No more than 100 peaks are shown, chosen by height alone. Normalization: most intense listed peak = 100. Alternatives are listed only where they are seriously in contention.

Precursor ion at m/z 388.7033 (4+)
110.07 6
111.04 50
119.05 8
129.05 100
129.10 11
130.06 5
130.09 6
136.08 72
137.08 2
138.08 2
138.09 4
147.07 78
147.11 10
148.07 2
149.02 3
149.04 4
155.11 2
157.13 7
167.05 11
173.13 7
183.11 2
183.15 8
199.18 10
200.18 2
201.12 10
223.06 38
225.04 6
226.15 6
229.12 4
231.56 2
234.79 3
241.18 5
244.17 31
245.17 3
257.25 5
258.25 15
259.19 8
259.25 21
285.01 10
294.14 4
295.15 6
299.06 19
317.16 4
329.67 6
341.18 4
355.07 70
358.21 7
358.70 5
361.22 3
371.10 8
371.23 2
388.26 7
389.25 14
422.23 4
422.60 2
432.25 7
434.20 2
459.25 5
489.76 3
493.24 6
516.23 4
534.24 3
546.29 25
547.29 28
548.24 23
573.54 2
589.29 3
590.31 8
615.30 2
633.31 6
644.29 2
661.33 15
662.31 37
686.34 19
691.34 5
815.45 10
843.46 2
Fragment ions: [(110.07, "Imm-H"), (129.10, "y(1)-H2O"), (130.09, "y(1)-NH3"), (136.08, "Imm-Y"), (137.08, "Imm-Y iso1"), (147.11, "y(1)"), (173.13, "a(2)"), (183.11, "b(2)-H2O"), (201.12, "b(2)"), (226.15, "y(2)-H2O"), (244.17, "y(2)"), (245.17, "y(2) iso1"), (317.16, "b(6) 2+"), (341.18, "y(3)-NH3"), (358.21, "y(3)"), (422.23, "b(8) 2+"), (459.25, "y(4)"), (546.29, "y(5)"), (615.30, "b(6)-H2O"), (633.31, "b(6)"), (691.34, "y(6)-H2O")]
Candidate peptides: {"VTGHHTPLYSTNPK": 0.99}
Mods: none
Molecular formula: C69H106N20O21
Theoretical neutral mass: 1550.7841 Da
Precursor error: -0.0 ppm
Organism: Flavobacterium johnsoniae
Observed mass: 1550.784 Da
Residues whose order the peaks leave open: V1-T2, G3-T6, P7-L8

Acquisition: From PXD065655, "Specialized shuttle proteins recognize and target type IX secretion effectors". Biological source: Flavobacterium johnsoniae. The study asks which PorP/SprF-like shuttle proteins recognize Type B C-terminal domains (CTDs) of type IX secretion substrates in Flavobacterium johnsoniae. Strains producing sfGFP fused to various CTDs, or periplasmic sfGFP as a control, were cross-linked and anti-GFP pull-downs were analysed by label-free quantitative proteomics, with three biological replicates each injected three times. The sample: strain: CJ1827 (streptomycin-resistant derivative of ATCC 17061); material: cell lysate; medium: Casitone Yeast Extract (CYE); extract: anti-GFP co-immunoprecipitation after DSSO cross-linking. Cleaved with trypsin. Source instrument: Q Exactive Plus. Peaks come from MaxQuant's processed lists, in which most multiply charged fragments are given as 1+.